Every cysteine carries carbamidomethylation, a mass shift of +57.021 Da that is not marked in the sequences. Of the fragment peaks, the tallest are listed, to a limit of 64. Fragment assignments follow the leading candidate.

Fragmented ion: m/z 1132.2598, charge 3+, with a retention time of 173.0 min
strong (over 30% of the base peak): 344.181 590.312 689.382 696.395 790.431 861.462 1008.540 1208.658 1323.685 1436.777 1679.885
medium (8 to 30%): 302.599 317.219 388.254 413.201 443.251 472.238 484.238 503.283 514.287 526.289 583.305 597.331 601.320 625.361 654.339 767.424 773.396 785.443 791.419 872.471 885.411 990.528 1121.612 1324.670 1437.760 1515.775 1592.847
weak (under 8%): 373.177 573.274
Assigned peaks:
y3 317.219
y4 388.254
y5 503.283
y6 590.312
y7 689.382
y8 790.431
y9 861.462
y10 1008.540
y11 1121.612
y12 1208.658
y13 1323.685
y14 1436.777
y16 1592.847
y17 1679.885
b3 344.181
b4 443.251
b5 514.287
b6 601.320
b8 785.443
b9 872.471
b16 1515.775
y8-NH3 773.396
y10-H2O 990.528
b6-H2O 583.305
b7-H2O 696.395
b8-H2O 767.424
Best match: TELVASIASATGQSQATVSGVLDSLFATVSDAVAK (0.99)
Mods: none
Molecular formula: C146H244N38O54
Mass error: +1.8 ppm
Matched intensity: 82%
From protein: HU family DNA-binding protein (NMQ05_17290, A0ACD4B633)
Residues: 9-43
Order taken from the database: T1-L3, I7-A8, A10-A16, T17-V18, G20-V21, V33-K35

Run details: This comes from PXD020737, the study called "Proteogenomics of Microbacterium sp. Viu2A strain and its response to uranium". The sample originates from Microbacterium sp. Proteins separated briefly by SDS-PAGE, excised as polyacrylamide bands, trypsin-digested; peptides analysed by nanoLC-MS/MS on a Q Exactive HF with a 180-min gradient. Sample details: strain: Viu2A. The enzyme used for digestion was trypsin. The data come from Q Exactive HF.